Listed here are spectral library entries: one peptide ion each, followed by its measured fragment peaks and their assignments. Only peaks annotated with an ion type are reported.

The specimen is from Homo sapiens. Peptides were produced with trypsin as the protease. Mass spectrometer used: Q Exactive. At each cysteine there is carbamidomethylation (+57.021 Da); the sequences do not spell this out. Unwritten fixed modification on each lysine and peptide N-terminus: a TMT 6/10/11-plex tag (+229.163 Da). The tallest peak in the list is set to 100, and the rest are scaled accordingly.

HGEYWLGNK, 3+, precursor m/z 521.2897
'110.072','10' "imm(H)"
'136.076','31' "imm(Y)"
'159.092','100' "imm(W)"
'212.628','2' "b2²⁺"
'230.170','54' "whole tag"
'339.234','3' "a1"
'367.229','12' "b1"
'376.275','21' "y1"
'424.252','7' "b2"
'451.719','3' "b5²⁺"
'473.292','3' "y2-NH3"
'508.263','2' "b6²⁺"
'525.297','10' "a3"
'529.329','1' "y3-H2O"
'530.314','4' "y3-NH3"
'547.340','66' "y3"
'553.293','72' "b3"
'660.424','15' "y4"
'688.360','19' "a4"
'716.356','48' "b4"
'874.440','8' "a5"
'902.439','5' "b5"
Confidence in the match: 99%